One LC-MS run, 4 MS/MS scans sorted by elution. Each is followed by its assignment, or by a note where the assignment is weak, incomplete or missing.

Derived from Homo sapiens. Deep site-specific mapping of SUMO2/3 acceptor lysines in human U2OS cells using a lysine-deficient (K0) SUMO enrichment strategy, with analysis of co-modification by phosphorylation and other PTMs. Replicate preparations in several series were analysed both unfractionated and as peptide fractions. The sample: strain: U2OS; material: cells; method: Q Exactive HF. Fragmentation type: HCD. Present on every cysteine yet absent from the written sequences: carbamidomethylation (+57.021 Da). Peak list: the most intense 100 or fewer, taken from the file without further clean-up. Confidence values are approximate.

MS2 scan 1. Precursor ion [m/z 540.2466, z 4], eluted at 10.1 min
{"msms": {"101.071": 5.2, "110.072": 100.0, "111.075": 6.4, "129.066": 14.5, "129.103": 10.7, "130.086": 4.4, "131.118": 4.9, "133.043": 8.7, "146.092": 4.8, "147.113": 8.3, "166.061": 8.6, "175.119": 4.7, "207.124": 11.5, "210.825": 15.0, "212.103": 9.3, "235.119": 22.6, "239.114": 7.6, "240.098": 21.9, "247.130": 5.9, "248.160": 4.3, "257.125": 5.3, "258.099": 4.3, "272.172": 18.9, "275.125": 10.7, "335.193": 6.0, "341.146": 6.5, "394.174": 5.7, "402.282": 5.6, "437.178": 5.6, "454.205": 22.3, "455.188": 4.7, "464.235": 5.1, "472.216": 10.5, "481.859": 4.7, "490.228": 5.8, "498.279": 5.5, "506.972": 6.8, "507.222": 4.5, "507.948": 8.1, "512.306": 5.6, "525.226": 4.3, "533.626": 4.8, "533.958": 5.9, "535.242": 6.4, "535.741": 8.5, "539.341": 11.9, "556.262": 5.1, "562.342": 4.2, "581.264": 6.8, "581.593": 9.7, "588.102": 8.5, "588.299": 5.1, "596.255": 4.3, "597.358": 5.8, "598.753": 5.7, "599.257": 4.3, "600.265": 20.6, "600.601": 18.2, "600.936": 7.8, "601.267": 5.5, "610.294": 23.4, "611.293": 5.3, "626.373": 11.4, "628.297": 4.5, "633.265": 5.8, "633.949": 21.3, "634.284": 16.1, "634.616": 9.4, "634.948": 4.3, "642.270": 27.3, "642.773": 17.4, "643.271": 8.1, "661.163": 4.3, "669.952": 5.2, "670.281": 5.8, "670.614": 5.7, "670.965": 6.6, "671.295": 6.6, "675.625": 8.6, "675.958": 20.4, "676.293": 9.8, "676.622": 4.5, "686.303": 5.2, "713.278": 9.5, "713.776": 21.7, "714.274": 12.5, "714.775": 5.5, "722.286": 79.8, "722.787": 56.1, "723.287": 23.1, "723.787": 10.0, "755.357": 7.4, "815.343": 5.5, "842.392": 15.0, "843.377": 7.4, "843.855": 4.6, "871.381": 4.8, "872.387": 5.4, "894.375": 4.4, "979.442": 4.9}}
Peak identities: [(147.113, "y1"), (248.160, "y2"), (335.193, "y3"), (464.235, "y4"), (755.357, "y6"), (842.392, "y7"), (979.442, "y8"), (490.228, "y8²⁺"), (598.753, "y10²⁺"), (642.270, "y11²⁺"), (722.286, "y12²⁺"), (481.859, "y12³⁺"), (129.103, "y1-H2O"), (130.086, "y1-NH3"), (633.265, "y11-H2O²⁺"), (713.278, "y12-H2O²⁺"), (713.776, "y12-NH3²⁺"), (581.264, "b11-H2O²⁺"), (535.741, "parent-H2O⁴⁺"), (101.071, "immonium Q"), (110.072, "immonium H"), (133.043, "immonium C(cam)"), (111.075, "immonium H iso1"), (599.257, "y10²⁺ iso1"), (642.773, "y11²⁺ iso1"), (643.271, "y11²⁺ iso2"), (714.274, "y12-NH3²⁺ iso1"), (714.775, "y12-NH3²⁺ iso2"), (722.787, "y12²⁺ iso1"), (723.287, "y12²⁺ iso2"), (723.787, "y12²⁺ iso3")]
Top candidate: [Carbamyl]-GSSAKIKCSGCHSYQESTK (almost certain, 99%)
Modifications: carbamylation on the N-terminus; Formula: C86H140N28O33S2; Monoisotopic mass: 2156.9579 Da; Order not shown by the fragments: G1-K7, G10-C11, Y14-Q15

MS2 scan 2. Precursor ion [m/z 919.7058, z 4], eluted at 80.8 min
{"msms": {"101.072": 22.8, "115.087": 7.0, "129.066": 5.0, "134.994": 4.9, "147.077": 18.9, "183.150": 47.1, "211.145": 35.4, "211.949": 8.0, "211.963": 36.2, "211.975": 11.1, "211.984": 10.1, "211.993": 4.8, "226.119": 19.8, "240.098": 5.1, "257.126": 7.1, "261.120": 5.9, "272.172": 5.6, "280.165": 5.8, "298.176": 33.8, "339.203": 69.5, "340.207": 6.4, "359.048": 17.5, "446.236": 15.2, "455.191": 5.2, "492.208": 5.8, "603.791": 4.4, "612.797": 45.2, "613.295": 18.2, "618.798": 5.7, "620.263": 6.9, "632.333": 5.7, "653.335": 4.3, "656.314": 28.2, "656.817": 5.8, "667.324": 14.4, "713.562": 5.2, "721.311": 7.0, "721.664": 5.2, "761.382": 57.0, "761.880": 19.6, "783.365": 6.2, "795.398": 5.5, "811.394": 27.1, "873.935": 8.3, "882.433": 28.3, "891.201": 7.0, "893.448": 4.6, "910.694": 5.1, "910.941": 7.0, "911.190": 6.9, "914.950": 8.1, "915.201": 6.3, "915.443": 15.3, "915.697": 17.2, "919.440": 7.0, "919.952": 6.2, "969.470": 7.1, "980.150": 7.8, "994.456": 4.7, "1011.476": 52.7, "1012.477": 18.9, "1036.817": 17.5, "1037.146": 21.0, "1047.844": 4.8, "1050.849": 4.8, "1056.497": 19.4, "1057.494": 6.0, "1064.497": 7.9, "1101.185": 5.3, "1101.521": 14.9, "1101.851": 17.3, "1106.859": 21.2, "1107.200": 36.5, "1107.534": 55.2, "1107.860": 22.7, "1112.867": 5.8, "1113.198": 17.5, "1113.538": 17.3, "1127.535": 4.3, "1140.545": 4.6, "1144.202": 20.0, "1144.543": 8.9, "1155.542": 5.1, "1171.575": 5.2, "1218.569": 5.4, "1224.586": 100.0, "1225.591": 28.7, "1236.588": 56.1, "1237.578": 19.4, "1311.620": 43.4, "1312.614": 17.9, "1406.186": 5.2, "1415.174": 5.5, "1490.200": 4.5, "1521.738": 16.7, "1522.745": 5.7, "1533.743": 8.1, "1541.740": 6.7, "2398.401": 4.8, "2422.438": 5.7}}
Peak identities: [(272.172, "y2"), (446.236, "y4"), (632.333, "y6"), (795.398, "y7"), (882.433, "y8"), (969.470, "y9"), (1056.497, "y10"), (1127.535, "y11"), (1224.586, "y12"), (612.797, "y12²⁺"), (1311.620, "y13"), (656.314, "y13²⁺"), (761.382, "y15²⁺"), (873.935, "y17²⁺"), (603.791, "y12-H2O²⁺"), (915.201, "parent-H2O⁴⁺"), (915.443, "parent-NH3⁴⁺"), (280.165, "internal PLS-H2O"), (298.176, "internal PLS"), (339.203, "internal QPL"), (101.072, "immonium Q"), (340.207, "internal QPL iso1"), (613.295, "y12²⁺ iso1"), (656.817, "y13²⁺ iso1"), (761.880, "y15²⁺ iso1"), (915.697, "parent-NH3⁴⁺ iso1"), (1057.494, "y10 iso1"), (1225.591, "y12 iso1"), (1312.614, "y13 iso1")]
Top candidate: WDINN[Deamidated]QICTVKDIKAEPQPLSPASSSYSVSSPR (less likely, 35%); else WDIN[Deamidated]NQICTVKDIKAEPQPLSPASSSYSVSSPR (less likely, 30%); else WDINNQ[Deamidated]ICTVKDIKAEPQPLSPASSSYSVSSPR (less likely, 20%)
These differ only in where the modification sits.

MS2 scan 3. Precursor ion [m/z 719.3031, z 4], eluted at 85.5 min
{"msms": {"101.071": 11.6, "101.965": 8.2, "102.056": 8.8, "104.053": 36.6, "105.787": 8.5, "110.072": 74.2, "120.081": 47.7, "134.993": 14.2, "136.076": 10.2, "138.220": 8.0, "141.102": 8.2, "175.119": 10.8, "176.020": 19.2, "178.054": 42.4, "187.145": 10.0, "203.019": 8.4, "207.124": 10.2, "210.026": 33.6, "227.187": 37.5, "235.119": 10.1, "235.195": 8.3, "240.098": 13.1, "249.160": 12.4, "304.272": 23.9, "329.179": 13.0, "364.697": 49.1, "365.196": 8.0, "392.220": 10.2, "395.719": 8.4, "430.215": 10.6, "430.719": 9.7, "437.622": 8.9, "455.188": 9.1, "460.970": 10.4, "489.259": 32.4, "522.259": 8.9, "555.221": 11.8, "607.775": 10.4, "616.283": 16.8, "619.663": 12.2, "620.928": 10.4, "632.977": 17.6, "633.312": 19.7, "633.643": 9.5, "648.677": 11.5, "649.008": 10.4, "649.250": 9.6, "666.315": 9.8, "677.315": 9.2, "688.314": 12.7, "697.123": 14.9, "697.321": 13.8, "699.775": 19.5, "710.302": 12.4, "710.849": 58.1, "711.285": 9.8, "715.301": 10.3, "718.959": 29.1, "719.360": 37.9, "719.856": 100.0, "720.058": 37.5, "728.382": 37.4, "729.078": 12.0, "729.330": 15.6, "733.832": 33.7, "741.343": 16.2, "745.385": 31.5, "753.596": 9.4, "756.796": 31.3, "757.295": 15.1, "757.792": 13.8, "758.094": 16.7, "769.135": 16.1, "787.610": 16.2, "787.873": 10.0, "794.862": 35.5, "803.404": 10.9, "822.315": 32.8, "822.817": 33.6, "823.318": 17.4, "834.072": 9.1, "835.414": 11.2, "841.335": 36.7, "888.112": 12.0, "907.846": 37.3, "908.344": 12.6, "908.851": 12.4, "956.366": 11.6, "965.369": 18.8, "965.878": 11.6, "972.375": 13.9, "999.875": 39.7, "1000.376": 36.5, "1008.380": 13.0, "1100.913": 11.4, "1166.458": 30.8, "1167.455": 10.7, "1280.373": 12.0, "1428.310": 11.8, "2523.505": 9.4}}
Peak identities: [(175.119, "y1"), (710.302, "y6"), (841.335, "y7"), (972.375, "y8"), (555.221, "y9²⁺"), (1166.458, "y10"), (649.250, "y11²⁺"), (699.775, "y12²⁺"), (756.796, "y13²⁺"), (822.315, "y14²⁺"), (907.846, "y16²⁺"), (1008.380, "y18²⁺"), (489.259, "b4"), (329.179, "b6²⁺"), (728.382, "b7"), (364.697, "b7²⁺"), (430.215, "b8²⁺"), (616.283, "b12²⁺"), (956.366, "y17-NH3²⁺"), (999.875, "y18-NH3²⁺"), (1100.913, "y20-NH3²⁺"), (607.775, "b12-NH3²⁺"), (187.145, "a2"), (102.056, "immonium E"), (104.053, "immonium M"), (110.072, "immonium H"), (365.196, "b7²⁺ iso1"), (430.719, "b8²⁺ iso1"), (757.295, "y13²⁺ iso1"), (757.792, "y13²⁺ iso2"), (822.817, "y14²⁺ iso1"), (823.318, "y14²⁺ iso2"), (908.344, "y16²⁺ iso1"), (908.851, "y16²⁺ iso2"), (1000.376, "y18-NH3²⁺ iso1"), (1167.455, "y10 iso1")]
Top candidate: LTHHPAAMSNGNMNTMGHMMEMMGSR (almost certain, 99%)
Modifications: none; Formula: C113H184N38O36S7; Monoisotopic mass: 2873.1780 Da; Order not shown by the fragments: L1-H4, P5-A6, S9-N10, G11-N12, E21-S25

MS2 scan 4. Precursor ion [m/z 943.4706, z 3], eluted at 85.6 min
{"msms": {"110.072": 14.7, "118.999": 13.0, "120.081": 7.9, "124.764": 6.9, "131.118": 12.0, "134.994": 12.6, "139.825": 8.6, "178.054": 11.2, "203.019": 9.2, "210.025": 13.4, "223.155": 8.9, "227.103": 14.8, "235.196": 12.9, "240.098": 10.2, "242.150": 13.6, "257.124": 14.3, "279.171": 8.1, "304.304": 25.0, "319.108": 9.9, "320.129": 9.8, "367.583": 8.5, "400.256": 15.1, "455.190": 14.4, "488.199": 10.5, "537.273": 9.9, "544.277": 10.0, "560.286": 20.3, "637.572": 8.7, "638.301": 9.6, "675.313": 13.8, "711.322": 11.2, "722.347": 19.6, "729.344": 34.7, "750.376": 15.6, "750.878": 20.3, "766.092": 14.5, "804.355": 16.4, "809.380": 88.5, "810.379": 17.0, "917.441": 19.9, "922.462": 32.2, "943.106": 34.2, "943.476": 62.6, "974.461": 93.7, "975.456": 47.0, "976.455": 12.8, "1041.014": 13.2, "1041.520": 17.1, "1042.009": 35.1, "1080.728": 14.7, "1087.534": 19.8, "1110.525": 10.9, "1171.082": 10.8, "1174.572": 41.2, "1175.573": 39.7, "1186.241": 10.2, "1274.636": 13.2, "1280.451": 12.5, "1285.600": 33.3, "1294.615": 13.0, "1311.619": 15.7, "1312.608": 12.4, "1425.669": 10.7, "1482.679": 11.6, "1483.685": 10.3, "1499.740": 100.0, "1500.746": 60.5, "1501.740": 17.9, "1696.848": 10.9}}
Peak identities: [(400.256, "y4"), (560.286, "y5"), (675.313, "y6"), (804.355, "y7"), (917.441, "y8"), (974.461, "y9"), (544.277, "y10²⁺"), (1174.572, "y11"), (1499.740, "y14"), (750.376, "y14²⁺"), (943.476, "parent³⁺"), (750.878, "y14²⁺ iso1"), (975.456, "y9 iso1"), (976.455, "y9 iso2"), (1175.573, "y11 iso1"), (1500.746, "y14 iso1"), (1501.740, "y14 iso2")]
Top candidate: AGSGAKLQ[Deamidated]GDSEVKPEVSLGLEDCPGVK (about even, 60%); else AGSGAKLQGDSEVKPEVSLGLEDCPGVK isolated at M+1 (less likely, 30%)
The extra dalton could be deamidation or an isotope peak.